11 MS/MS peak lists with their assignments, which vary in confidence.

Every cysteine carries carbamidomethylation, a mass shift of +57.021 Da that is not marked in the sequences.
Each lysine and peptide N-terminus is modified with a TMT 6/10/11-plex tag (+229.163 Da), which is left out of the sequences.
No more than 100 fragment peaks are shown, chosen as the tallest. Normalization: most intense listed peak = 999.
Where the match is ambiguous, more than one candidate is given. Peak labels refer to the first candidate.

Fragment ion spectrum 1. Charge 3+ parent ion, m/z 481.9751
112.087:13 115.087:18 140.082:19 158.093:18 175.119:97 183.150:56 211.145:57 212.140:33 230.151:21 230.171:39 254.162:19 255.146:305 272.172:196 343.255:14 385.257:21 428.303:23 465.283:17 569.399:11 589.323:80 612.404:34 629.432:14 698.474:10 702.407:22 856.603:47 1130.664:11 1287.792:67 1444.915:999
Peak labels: 175.119 is y1 | 629.432 is y3 | 428.303 is y5^2 | 343.255 is b1 | 589.323 is b3 | 702.407 is b4 | 158.093 is y1-NH3 | 612.404 is y3-NH3 | 112.087 is R-NH3 immonium | 230.171 is whole tag
Peptide: LMDLLPKR
Confidence in the match: likely
Other possibilities: LMDLLKPR [unlikely]
These differ by one swap of neighbours.
Observed mass: 1442.903 Da

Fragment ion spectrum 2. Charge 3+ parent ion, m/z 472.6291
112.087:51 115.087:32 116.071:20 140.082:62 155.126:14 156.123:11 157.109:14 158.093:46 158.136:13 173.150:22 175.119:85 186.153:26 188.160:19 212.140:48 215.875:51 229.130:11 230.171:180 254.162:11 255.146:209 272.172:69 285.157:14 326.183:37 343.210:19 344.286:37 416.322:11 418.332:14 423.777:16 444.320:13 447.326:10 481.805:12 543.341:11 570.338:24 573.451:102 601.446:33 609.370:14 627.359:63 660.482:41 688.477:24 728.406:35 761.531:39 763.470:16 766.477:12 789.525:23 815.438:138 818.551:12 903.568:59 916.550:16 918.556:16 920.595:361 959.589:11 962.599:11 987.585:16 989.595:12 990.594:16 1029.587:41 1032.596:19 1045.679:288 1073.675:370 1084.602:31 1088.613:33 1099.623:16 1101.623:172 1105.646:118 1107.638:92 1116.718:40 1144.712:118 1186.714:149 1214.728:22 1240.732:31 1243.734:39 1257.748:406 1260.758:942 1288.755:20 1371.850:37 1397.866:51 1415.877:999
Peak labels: 175.119 is y1 | 272.172 is y2 | 343.210 is y3 | 959.589 is y7 | 1073.675 is b6 | 1144.712 is b7 | 157.109 is y1-H2O | 158.093 is y1-NH3 | 254.162 is y2-H2O | 255.146 is y2-NH3 | 326.183 is y3-NH3 | 1045.679 is a6 | 1116.718 is a7 | 1415.877 is precursor | 112.087 is R-NH3 immonium | 230.171 is whole tag
Peptide: NISAKTAPR
Confidence in the match: probable
Other possibilities: nothing close
Modifications: only the fixed ones
Cleavages seen: 4 of 8
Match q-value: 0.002
Observed mass: 1414.865 Da

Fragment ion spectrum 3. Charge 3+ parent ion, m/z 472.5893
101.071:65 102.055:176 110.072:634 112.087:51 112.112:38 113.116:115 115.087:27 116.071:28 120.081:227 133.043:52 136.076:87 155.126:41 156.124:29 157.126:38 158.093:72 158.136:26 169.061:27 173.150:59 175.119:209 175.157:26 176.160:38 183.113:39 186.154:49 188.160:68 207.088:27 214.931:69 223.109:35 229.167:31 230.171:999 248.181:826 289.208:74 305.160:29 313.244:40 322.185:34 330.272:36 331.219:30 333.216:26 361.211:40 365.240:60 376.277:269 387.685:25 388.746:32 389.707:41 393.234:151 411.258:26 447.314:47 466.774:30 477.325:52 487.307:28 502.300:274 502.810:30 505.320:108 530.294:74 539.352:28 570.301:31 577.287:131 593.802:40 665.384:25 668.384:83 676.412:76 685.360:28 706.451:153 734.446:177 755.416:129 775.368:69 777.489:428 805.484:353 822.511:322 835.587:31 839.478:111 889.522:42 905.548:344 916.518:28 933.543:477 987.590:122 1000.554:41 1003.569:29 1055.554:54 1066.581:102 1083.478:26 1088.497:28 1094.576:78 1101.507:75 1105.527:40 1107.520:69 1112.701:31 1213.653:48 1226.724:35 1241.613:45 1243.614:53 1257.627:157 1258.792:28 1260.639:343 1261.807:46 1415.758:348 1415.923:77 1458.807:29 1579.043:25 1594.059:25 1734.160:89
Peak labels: 175.119 is y1 | 322.185 is y2 | 839.478 is y4 | 1055.554 is y6 | 361.211 is b1 | 577.287 is b3 | 1094.576 is b5 | 158.093 is y1-NH3 | 305.160 is y2-NH3 | 333.216 is a1 | 1066.581 is a5 | 1415.758 is precursor | 112.087 is R-NH3 immonium | 120.081 is F immonium | 133.043 is C(cam) immonium | 230.171 is whole tag
Peptide: MTDKCFR
Confidence in the match: likely
Other possibilities: nothing close
Observed mass: 1414.746 Da

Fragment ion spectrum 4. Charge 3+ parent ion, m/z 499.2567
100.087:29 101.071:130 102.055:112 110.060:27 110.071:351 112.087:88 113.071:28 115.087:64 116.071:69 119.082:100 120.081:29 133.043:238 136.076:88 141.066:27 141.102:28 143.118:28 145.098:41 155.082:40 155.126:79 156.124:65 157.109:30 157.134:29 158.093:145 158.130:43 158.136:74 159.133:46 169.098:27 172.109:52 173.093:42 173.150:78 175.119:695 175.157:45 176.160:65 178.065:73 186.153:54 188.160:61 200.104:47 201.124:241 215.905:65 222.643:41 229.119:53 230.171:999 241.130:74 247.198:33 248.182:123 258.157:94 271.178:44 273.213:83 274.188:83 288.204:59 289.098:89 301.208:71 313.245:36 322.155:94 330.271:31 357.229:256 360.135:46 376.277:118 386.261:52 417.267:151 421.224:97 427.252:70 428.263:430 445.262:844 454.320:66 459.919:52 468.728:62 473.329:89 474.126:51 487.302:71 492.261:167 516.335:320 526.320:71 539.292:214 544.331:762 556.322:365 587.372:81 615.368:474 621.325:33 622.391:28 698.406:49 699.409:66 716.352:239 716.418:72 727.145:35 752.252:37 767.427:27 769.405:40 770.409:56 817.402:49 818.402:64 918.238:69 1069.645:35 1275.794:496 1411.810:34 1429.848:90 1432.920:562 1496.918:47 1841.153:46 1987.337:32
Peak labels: 175.119 is y1 | 322.155 is y2 | 421.224 is y3 | 492.261 is y4 | 301.208 is b1 | 445.262 is b3 | 544.331 is b4 | 615.368 is b5 | 716.418 is b6 | 157.109 is y1-H2O | 158.093 is y1-NH3 | 258.157 is y2-CH4SO | 428.263 is y4-CH4SO | 556.322 is y5-CH4SO | 716.352 is y6-CH4SO | 817.402 is y7-CH4SO | 427.252 is b3-H2O | 526.320 is b4-H2O | 698.406 is b6-H2O | 273.213 is a1 | 417.267 is a3 | 516.335 is a4 | 587.372 is a5 | 360.135 is internal CQA | 101.071 is Q immonium | 112.087 is R-NH3 immonium | 133.043 is C(cam) immonium | 230.171 is whole tag
Peptide: AGSVATCQAVM[Oxidation]R
Confidence in the match: confident
Other possibilities: nothing close
Modifications: oxidation on M11
Cleavages seen: 9 of 11
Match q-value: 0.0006
Protein match: Pre-mRNA-processing factor 6 (PRPF6, O94906)
Observed mass: 1494.748 Da

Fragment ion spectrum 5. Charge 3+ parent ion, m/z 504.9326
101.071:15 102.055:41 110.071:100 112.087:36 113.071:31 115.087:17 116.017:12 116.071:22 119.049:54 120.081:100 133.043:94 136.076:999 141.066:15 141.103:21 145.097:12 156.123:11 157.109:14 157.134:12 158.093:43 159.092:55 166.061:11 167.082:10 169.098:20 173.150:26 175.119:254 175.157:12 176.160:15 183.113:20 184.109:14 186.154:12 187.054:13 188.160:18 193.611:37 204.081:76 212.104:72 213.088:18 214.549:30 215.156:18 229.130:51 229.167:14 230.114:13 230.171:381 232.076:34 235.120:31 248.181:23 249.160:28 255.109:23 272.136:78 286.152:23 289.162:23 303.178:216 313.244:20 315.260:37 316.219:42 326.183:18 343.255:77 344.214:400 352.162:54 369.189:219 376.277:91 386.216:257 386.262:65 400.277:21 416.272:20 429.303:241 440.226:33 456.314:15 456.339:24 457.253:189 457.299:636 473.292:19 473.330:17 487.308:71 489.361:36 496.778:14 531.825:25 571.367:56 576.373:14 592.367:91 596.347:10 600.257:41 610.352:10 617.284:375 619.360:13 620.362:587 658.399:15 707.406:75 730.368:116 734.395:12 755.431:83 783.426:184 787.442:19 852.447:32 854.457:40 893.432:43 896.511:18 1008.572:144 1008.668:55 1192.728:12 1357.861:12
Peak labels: 175.119 is y1 | 289.162 is y2 | 386.216 is y3 | 193.611 is y3^2 | 457.253 is y4 | 229.130 is y4^2 | 617.284 is y5 | 730.368 is y6 | 893.432 is y7 | 344.214 is b1 | 457.299 is b2 | 620.362 is b3 | 783.426 is b4 | 896.511 is b5 | 157.109 is y1-H2O | 158.093 is y1-NH3 | 272.136 is y2-NH3 | 369.189 is y3-NH3 | 440.226 is y4-NH3 | 600.257 is y5-NH3 | 316.219 is a1 | 429.303 is a2 | 592.367 is a3 | 755.431 is a4 | 141.103 is internal AP-CO | 169.098 is internal AP | 184.109 is internal PN-CO | 204.081 is internal CA-CO | 212.104 is internal PN | 232.076 is internal CA | 112.087 is R-NH3 immonium | 133.043 is C(cam) immonium | 136.076 is Y immonium | 230.171 is whole tag
Peptide: NIYYLCAPNR
Confidence in the match: confident
Other possibilities: nothing close
Modifications: only the fixed ones
Cleavages seen: 9 of 9
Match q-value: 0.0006
Protein match: Heat shock protein 75 kDa, mitochondrial (TRAP1, Q12931)
Observed mass: 1511.776 Da

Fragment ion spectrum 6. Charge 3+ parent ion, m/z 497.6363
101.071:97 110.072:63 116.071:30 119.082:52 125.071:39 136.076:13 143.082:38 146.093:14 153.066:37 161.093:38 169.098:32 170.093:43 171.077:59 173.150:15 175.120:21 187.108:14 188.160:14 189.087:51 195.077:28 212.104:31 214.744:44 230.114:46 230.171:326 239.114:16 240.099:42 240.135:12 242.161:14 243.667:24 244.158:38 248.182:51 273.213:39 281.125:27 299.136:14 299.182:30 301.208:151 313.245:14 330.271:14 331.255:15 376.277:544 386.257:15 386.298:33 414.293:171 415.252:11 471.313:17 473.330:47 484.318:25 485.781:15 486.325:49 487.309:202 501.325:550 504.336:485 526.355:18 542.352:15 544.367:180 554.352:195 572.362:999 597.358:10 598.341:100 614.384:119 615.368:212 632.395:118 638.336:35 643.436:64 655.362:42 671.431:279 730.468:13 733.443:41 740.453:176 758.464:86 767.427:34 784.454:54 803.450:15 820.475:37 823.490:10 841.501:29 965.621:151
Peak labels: 376.277 is y1 | 504.336 is y2 | 632.395 is y3 | 733.443 is y4 | 820.475 is y5 | 301.208 is b1 | 414.293 is b2 | 501.325 is b3 | 572.362 is b4 | 671.431 is b5 | 758.464 is b6 | 486.325 is y2-H2O | 487.309 is y2-NH3 | 244.158 is y2-NH3^2 | 614.384 is y3-H2O | 615.368 is y3-NH3 | 803.450 is y5-NH3 | 554.352 is b4-H2O | 740.453 is b6-H2O | 841.501 is b7-H2O | 273.213 is a1 | 386.298 is a2 | 473.330 is a3 | 544.367 is a4 | 643.436 is a5 | 730.468 is a6 | 161.093 is internal ST-CO | 169.098 is internal VS-H2O | 171.077 is internal ST-H2O | 187.108 is internal VS | 189.087 is internal ST | 212.104 is internal TQ-H2O | 230.114 is internal TQ | 101.071 is Q immonium | 230.171 is whole tag
Peptide: ALSAVSTQQK
Confidence in the match: confident
Other possibilities: nothing close
Modifications: only the fixed ones
Cleavages seen: 9 of 9
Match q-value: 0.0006
Protein match: Golgin subfamily A member 2 (GOLGA2, Q08379)
Observed mass: 1489.887 Da

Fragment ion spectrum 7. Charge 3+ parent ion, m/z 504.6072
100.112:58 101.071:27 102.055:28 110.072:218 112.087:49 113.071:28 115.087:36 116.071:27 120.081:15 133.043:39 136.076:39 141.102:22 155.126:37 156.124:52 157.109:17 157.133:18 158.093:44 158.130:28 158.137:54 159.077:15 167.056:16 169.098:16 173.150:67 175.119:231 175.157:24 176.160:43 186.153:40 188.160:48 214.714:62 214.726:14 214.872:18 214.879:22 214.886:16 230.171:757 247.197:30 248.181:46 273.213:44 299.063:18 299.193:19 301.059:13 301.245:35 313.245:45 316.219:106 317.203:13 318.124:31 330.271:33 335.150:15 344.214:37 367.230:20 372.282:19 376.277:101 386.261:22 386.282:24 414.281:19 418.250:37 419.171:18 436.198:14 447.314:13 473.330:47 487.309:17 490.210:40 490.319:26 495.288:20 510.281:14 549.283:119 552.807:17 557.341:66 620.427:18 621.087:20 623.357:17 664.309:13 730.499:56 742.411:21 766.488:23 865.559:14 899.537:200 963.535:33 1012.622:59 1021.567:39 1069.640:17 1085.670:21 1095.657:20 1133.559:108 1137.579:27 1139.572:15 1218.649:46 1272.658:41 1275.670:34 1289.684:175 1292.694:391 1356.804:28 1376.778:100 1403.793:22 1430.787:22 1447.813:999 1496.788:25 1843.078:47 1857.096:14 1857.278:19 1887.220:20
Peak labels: 175.119 is y1 | 335.150 is y2 | 436.198 is y3 | 549.283 is y4 | 664.309 is y5 | 1021.567 is y6 | 344.214 is b1 | 963.535 is b4 | 157.109 is y1-H2O | 158.093 is y1-NH3 | 318.124 is y2-NH3 | 419.171 is y3-NH3 | 899.537 is b4-CH4SO | 1012.622 is b5-CH4SO | 316.219 is a1 | 112.087 is R-NH3 immonium | 133.043 is C(cam) immonium | 230.171 is whole tag
Peptide: NM[Oxidation]KDLTCR
Confidence in the match: probable
Other possibilities: nothing close
Modifications: oxidation on M2
Cleavages seen: 7 of 7
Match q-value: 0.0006
Protein match: Cytokine receptor-like factor 1 (CRLF1, O75462)
Observed mass: 1510.800 Da

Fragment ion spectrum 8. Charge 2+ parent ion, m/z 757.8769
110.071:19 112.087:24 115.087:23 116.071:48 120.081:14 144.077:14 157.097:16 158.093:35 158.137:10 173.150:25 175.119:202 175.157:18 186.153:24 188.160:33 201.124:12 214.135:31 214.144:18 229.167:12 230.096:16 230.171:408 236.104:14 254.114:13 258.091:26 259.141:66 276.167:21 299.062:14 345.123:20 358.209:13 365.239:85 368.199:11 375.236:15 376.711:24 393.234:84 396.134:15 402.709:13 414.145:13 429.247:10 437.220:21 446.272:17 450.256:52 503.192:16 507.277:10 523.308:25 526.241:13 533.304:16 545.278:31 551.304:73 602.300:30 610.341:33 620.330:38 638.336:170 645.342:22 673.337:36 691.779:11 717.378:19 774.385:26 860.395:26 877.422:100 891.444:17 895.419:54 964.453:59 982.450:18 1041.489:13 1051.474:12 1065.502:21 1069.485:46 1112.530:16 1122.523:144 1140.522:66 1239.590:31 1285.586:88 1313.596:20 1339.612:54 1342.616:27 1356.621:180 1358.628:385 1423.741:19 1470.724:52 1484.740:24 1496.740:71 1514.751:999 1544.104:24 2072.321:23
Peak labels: 175.119 is y1 | 276.167 is y2 | 375.236 is y3 | 446.272 is y4 | 533.304 is y5 | 877.422 is y8 | 964.453 is y9 | 1065.502 is y10 | 1122.523 is y11 | 393.234 is b1 | 450.256 is b2 | 551.304 is b3 | 638.336 is b4 | 895.419 is b6 | 982.450 is b7 | 1069.485 is b8 | 1140.522 is b9 | 1239.590 is b10 | 158.093 is y1-NH3 | 259.141 is y2-NH3 | 358.209 is y3-NH3 | 429.247 is y4-NH3 | 860.395 is y8-NH3 | 717.378 is b5-H2O | 1051.474 is b8-H2O | 365.239 is a1 | 523.308 is a3 | 610.341 is a4 | 1041.489 is a8 | 1112.530 is a9 | 1514.751 is precursor | 345.123 is internal SPC | 503.192 is internal PCSSA | 112.087 is R-NH3 immonium | 230.171 is whole tag
Peptide: YGTSPCSSAVTR
Confidence in the match: confident
Other possibilities: nothing close
Modifications: only the fixed ones
Cleavages seen: 10 of 11
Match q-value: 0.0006
Protein match: Segment polarity protein dishevelled homolog DVL-1 (DVL1, O14640)
Observed mass: 1513.739 Da

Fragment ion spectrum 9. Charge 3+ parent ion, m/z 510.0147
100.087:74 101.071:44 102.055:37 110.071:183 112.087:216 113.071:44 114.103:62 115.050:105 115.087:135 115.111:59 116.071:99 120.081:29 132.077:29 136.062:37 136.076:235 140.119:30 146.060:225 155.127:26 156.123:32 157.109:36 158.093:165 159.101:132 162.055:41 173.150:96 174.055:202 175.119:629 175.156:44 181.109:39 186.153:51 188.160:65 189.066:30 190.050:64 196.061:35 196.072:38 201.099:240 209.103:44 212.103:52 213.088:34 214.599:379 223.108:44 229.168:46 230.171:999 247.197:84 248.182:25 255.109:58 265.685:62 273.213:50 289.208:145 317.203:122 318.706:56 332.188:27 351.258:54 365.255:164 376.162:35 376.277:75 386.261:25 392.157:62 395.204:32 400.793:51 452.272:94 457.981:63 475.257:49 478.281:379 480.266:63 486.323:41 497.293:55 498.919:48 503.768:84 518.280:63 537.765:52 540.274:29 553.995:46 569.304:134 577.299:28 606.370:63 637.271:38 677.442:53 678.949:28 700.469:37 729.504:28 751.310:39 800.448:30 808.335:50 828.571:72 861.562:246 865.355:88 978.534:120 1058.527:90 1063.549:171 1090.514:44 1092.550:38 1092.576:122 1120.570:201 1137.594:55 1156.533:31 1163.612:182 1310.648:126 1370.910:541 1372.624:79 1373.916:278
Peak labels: 175.119 is y1 | 700.469 is y4 | 729.504 is b3 | 365.255 is b3^2 | 828.571 is b4 | 157.109 is y1-H2O | 158.093 is y1-NH3 | 112.087 is R-NH3 immonium | 230.171 is whole tag
Peptide: KAAVPAKR
Confidence in the match: likely
Other possibilities: nothing close
Observed mass: 1527.022 Da

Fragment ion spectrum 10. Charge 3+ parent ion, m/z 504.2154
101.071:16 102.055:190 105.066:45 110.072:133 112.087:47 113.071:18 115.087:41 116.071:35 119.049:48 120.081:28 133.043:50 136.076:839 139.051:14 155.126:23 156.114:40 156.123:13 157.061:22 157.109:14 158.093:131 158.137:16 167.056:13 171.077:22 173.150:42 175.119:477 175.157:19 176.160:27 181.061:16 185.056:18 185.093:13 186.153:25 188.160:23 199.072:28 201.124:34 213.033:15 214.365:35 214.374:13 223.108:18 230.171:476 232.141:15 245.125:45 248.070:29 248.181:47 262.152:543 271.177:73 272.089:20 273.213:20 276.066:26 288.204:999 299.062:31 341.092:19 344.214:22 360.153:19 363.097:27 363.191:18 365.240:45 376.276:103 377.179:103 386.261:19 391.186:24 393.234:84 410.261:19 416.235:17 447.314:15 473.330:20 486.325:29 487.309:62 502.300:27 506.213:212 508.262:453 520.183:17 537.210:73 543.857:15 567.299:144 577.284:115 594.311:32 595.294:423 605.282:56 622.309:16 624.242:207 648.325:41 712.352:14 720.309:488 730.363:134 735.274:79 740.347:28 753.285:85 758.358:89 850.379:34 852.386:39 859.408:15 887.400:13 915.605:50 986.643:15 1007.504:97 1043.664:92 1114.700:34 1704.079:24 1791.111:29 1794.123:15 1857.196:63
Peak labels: 175.119 is y1 | 262.152 is y2 | 377.179 is y3 | 537.210 is y4 | 624.242 is y5 | 753.285 is y6 | 393.234 is b1 | 508.262 is b2 | 595.294 is b3 | 758.358 is b4 | 887.400 is b5 | 157.109 is y1-H2O | 158.093 is y1-NH3 | 245.125 is y2-NH3 | 360.153 is y3-NH3 | 520.183 is y4-NH3 | 735.274 is y6-H2O | 577.284 is b3-H2O | 740.347 is b4-H2O | 365.240 is a1 | 567.299 is a3 | 730.363 is a4 | 859.408 is a5 | 248.070 is internal SC | 276.066 is internal CD | 363.097 is internal SCD | 102.055 is E immonium | 112.087 is R-NH3 immonium | 133.043 is C(cam) immonium | 136.076 is Y immonium | 230.171 is whole tag
Peptide: YDSYESCDSR
Confidence in the match: confident
Other possibilities: nothing close
Modifications: only the fixed ones
Cleavages seen: 9 of 9
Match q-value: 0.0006
Protein match: A-kinase anchor protein 8-like (AKAP8L, Q9ULX6)
Observed mass: 1509.624 Da

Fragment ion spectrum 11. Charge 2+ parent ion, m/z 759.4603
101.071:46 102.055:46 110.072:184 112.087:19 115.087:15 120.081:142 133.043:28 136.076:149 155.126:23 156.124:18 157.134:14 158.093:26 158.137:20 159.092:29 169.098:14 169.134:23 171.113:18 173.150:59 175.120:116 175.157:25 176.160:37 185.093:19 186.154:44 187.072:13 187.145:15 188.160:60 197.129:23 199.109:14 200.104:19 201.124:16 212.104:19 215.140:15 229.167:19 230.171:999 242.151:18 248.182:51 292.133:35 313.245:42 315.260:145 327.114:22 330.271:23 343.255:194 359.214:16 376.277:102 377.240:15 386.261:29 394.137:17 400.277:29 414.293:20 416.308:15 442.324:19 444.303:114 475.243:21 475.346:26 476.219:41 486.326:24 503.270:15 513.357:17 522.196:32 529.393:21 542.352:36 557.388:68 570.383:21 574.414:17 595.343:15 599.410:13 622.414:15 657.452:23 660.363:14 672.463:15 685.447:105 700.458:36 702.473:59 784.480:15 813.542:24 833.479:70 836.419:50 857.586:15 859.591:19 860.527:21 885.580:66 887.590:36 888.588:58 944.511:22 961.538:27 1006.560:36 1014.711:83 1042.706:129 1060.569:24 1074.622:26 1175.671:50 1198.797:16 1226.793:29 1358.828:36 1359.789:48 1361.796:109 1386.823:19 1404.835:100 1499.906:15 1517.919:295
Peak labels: 292.133 is y2 | 476.219 is y4 | 833.479 is y5 | 961.538 is y6 | 1074.622 is y7 | 1175.671 is y8 | 343.255 is b1 | 444.303 is b2 | 557.388 is b3 | 685.447 is b4 | 1042.706 is b5 | 570.383 is b6^2 | 1226.793 is b7 | 1386.823 is b8 | 944.511 is y6-NH3 | 315.260 is a1 | 416.308 is a2 | 529.393 is a3 | 657.452 is a4 | 1014.711 is a5 | 1198.797 is a7 | 1358.828 is a8 | 1517.919 is precursor | 542.352 is internal KPS | 599.410 is internal LQK | 700.458 is internal TLQK | 101.071 is Q immonium | 133.043 is C(cam) immonium | 230.171 is whole tag
Peptide: LTLQKPSCL
Confidence in the match: confident
Other possibilities: nothing close
Modifications: only the fixed ones
Cleavages seen: 8 of 8
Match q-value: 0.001
Protein match: S-phase kinase-associated protein 2 (SKP2, Q13309)
Observed mass: 1516.906 Da

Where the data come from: Material from Homo sapiens was analysed. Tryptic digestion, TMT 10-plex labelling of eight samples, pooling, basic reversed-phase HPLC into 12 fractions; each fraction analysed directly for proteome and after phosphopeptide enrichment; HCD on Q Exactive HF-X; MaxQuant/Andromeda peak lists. The peptides result from digestion with trypsin. Instrument used: Q Exactive HF-X. Fragment peaks have been charge-reduced to 1+ wherever their charge could be determined.